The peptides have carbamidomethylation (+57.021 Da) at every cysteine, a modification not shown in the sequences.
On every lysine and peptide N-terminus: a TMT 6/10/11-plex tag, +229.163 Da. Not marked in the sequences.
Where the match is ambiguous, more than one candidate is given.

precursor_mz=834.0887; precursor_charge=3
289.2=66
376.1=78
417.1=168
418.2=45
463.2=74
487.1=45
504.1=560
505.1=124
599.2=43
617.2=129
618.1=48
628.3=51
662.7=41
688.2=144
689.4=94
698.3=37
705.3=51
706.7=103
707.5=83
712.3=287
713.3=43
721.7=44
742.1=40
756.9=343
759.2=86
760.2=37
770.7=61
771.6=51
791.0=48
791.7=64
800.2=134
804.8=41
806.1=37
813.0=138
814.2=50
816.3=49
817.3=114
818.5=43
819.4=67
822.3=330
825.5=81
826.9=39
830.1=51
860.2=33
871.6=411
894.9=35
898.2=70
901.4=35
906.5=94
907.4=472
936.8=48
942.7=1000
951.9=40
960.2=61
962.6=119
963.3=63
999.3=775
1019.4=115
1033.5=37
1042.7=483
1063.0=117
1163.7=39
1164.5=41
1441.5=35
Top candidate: N(deam)FESLSEAFSVASAAAALSQNR
Certainty: 0.55
Measured neutral mass: 2499.244 Da
Interpreted peaks:
| m/z | ion |
|---|---|
| 942.7 | b17²⁺ |
| 999.3 | b18²⁺ |
| 504.1 | y4 |
| 1042.7 | b19²⁺ |
| 907.4 | b16²⁺ |
| 871.6 | b15²⁺ |
| 756.9 | b12²⁺ |
| 712.3 | b11-H2O²⁺ |
| 417.1 | y3 |
| 688.2 | y6 |
| 800.2 | b13²⁺ |
| 617.2 | y5 |
| 505.1 | y4 isotope |
| 1019.4 | b7-H2O |
| 759.2 | y7 |
| 289.2 | y2 |
| 618.1 | y5 isotope |
| 487.1 | y4-NH3 |
| 418.2 | y3 isotope |
| 599.2 | y5-H2O |
| 826.9 | b14-H2O²⁺ |
| 1163.7 | b21²⁺ |
| 760.2 | y7 isotope |
| 1033.5 | b19-H2O²⁺ |
| 1441.5 | b11 |
| 901.4 | y9 |

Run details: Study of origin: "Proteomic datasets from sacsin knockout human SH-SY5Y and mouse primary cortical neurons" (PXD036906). Organism: Mus musculus. The sample was digested using trypsin. The technique used to fragment the peptides was CID. Fragments were measured at unit resolution, so match them within 0.5 m/z.